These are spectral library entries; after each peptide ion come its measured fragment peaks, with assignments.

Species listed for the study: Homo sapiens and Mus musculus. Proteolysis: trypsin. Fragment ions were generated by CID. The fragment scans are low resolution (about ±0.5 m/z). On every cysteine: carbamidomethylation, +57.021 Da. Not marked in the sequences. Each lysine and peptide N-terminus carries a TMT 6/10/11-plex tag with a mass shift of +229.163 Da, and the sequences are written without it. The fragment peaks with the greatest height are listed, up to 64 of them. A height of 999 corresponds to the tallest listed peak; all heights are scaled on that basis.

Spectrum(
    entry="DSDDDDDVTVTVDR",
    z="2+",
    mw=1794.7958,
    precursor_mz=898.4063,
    x=[789.37, 777.37, 1007.32, 1621.32, 1019.34, 547.31, 661.96, 1249.40, 889.76, 1134.40, 790.49, 881.40, 1451.21, 877.04, 880.39, 875.23, 1008.09, 345.29, 1452.26, 870.87, 1106.56, 1135.50, 1020.34, 892.38, 1250.54, 1622.34, 904.63, 867.91, 690.13, 860.26, 876.18, 1144.14, 1640.34, 1641.28, 858.94, 1467.06, 376.14, 872.15, 866.26, 870.22, 886.64, 1373.31, 1039.21, 877.87, 1306.59, 1639.45, 1117.56, 491.16, 1231.50, 432.14, 760.17, 1190.41, 778.56, 1133.67, 475.40, 1008.82, 693.75, 1620.34, 823.02, 483.34, 604.63, 791.42, 273.10, 772.28],
    intensity=[999, 874, 831, 657, 561, 450, 443, 438, 431, 379, 319, 286, 277, 260, 246, 240, 231, 200, 199, 178, 177, 174, 168, 158, 155, 147, 143, 142, 132, 131, 126, 110, 109, 108, 108, 107, 106, 106, 105, 98, 95, 93, 91, 90, 89, 88, 82, 81, 79, 77, 74, 72, 72, 66, 65, 61, 60, 60, 60, 59, 59, 59, 58, 57],
    annotation=["y7", "b5", "b7", "", "y9", "b3", "b4", "y11", "parent-18^2", "y10", "y7 M+1", "", "", "", "", "", "", "b1", "", "", "b8", "y10 M+1", "y9 M+1", "b6", "y11 M+1", "", "y8", "", "y6", "", "", "", "", "", "", "", "", "", "", "", "", "", "", "", "b10", "", "", "", "y11-18", "b2", "b5-17", "b9-17", "b5 M+1", "", "", "", "", "", "", "", "", "", "y2-17", "y7-17"]
)
Confidence: confident, 99%